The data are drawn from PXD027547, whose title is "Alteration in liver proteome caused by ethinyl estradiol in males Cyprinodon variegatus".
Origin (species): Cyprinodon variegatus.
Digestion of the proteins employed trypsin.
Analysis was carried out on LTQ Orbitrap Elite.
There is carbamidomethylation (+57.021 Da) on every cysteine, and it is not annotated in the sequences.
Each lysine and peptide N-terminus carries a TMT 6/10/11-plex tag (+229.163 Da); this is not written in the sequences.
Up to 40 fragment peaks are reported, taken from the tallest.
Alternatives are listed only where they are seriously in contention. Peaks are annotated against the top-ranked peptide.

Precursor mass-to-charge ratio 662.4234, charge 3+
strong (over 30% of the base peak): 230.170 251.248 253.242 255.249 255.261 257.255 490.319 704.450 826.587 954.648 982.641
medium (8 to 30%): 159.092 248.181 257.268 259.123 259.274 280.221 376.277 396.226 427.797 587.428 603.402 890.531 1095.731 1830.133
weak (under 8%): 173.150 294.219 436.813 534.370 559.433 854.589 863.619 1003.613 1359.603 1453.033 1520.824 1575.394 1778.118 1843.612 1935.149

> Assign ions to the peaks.
ion	m/z
imm. W	159.092
cleaved tag	230.170
b1^2+	294.219
y1	376.277
internal PGLQ	396.226
b4^2+	427.797
y2	490.319
a1	559.433
b1	587.428
y3	603.402
y4	704.450
a4	826.587
b4	854.589
y5	890.531
a5	954.648
b5	982.641
y6	1003.613
b6	1095.731

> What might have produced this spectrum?
#1 KPGLQIWTINK, high

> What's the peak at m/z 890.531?
Identity of m/z 890.531: y5 - the last 5 residues (WTINK), charge 1+.

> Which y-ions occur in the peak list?
y1, y2, y3, y4, y5 and y6.

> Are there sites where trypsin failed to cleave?
Missed sites: 0.